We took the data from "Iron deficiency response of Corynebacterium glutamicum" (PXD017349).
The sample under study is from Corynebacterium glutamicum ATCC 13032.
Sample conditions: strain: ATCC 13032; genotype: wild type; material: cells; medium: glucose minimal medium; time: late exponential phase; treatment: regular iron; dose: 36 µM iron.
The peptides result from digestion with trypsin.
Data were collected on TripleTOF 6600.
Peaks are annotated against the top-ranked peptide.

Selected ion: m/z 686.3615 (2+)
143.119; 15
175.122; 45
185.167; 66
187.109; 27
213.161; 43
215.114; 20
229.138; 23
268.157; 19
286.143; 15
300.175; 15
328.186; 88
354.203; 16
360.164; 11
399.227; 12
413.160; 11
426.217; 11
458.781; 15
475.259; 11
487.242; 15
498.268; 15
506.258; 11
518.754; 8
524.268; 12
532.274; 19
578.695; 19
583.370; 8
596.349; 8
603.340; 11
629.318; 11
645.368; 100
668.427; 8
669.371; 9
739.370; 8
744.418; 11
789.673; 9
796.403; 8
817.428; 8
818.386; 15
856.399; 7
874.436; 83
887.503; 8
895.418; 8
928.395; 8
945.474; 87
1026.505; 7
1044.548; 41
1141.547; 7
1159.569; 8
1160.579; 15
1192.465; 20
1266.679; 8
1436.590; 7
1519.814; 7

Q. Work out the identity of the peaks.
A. 175.122 y1 +R; 475.259 y5; 532.274 y6 +G; 645.368 y7 +L; 817.428 y9 +GD; 874.436 y10 +G; 945.474 y11 +A; 1044.548 y12 +V; 1159.569 y13 +D; 213.161 b2 +VI; 328.186 b3 +D; 1141.547 y13-H2O; 185.167 a2

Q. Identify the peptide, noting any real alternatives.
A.
1. VIDVAGGDLGASAAR, secure, 99%